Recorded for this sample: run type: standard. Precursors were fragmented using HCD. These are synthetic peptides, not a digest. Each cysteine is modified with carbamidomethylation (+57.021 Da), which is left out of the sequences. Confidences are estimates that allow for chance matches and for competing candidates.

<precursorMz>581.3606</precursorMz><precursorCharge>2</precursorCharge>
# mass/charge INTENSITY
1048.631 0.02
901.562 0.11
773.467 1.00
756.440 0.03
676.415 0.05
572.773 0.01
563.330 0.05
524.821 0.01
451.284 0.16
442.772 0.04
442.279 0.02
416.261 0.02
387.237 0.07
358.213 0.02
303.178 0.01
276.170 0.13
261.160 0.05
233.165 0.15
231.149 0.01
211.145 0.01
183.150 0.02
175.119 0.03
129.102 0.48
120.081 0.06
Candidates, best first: {"IFKPLFLQR": "very strong, 99%"}
Formula: C58H92N14O11
Matched intensity: 79%
Observed mass: 1160.707 Da
Order not shown by the fragments: none
Peak labels:
- Imm-F, 120.081
- y1, 175.119
- internal PL-CO, 183.150
- internal PL, 211.145
- a2, 233.165
- b2, 261.160
- internal FK, 276.170
- y2, 303.178
- internal PLF, 358.213
- y6(2+), 387.237
- y3, 416.261
- y7-NH3(2+), 442.772
- y7(2+), 451.284
- y8(2+), 524.821
- y4, 563.330
- y5, 676.415
- y6-NH3, 756.440
- y6, 773.467
- y7, 901.562
- y8, 1048.631